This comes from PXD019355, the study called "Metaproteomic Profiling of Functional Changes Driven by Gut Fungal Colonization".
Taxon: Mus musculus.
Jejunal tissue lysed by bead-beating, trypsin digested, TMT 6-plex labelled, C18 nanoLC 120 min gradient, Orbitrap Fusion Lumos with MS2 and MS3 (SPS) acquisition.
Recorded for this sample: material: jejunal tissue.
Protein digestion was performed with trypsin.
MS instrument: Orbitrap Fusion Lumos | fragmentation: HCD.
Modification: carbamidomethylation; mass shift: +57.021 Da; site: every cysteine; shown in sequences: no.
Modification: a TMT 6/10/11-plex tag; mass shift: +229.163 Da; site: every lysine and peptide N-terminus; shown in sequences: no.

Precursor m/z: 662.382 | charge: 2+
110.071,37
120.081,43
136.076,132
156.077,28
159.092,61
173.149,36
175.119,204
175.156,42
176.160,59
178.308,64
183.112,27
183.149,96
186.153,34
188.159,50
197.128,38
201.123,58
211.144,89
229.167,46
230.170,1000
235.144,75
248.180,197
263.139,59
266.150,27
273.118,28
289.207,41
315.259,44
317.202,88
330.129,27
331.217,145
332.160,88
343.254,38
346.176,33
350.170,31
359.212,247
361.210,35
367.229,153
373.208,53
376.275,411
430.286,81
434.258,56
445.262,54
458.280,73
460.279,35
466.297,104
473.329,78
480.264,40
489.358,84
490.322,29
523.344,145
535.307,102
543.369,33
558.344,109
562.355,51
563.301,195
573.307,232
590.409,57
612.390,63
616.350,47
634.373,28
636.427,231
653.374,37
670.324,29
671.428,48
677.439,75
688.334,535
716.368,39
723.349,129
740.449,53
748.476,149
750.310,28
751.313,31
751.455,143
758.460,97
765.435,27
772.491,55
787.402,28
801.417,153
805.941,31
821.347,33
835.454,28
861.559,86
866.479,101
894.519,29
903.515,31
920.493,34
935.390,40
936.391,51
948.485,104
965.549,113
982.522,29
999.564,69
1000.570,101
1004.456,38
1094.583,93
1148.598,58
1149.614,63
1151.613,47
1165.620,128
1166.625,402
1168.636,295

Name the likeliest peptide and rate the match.
EVDDLFK
ID confidence: almost certain

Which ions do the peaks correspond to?
* 230.170 = intact tag
* 688.334 = b(4)
* 376.275 = y(1)
* 359.212 = b(1)
* 573.307 = b(3)
* 636.427 = y(3)
* 367.229 = y(4)-H2O²⁺
* 801.417 = b(5)
* 331.217 = a(1)
* 523.344 = y(2)
* 751.455 = y(4)
* 965.549 = y(6)
* 948.485 = b(6)
* 866.479 = y(5)
* 430.286 = a(2)
* 458.280 = b(2)
* 120.081 = Imm-F
* 653.374 = p-H2O²⁺
* 920.493 = a(6)
* 670.324 = b(4)-H2O
* 330.129 = VDD internal

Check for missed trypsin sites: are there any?
The peptide contains none.